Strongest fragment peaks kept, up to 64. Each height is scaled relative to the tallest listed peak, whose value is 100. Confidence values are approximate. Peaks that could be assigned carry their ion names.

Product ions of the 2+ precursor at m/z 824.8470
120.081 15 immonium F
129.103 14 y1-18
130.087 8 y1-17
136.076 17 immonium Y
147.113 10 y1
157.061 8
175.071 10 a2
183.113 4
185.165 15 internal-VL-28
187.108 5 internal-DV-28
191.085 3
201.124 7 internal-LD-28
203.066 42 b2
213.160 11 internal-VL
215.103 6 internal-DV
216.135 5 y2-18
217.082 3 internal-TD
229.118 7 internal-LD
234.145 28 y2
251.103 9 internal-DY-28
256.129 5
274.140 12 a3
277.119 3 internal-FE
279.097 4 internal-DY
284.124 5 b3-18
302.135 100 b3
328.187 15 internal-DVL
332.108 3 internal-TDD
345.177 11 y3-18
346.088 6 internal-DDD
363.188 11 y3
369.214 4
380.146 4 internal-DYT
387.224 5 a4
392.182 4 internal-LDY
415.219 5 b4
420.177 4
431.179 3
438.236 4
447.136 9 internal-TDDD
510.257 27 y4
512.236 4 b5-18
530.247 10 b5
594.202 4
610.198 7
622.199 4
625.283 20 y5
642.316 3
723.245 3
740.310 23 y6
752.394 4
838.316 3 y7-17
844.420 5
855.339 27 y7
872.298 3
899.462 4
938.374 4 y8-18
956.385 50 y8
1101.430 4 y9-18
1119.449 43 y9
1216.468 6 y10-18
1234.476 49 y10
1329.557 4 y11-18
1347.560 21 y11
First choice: SDVLDYTDDDFESK, probability 99%
Modifications: none | Formula: C70H101N15O31 | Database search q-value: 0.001 | Measured neutral mass: 1647.679 Da

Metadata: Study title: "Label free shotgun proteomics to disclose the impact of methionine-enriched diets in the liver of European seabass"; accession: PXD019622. Organism of origin: Dicentrarchus labrax. Sample details: material: liver; time: 85 days of feeding. Proteins were digested with trypsin. Note that the instrument was Q Exactive.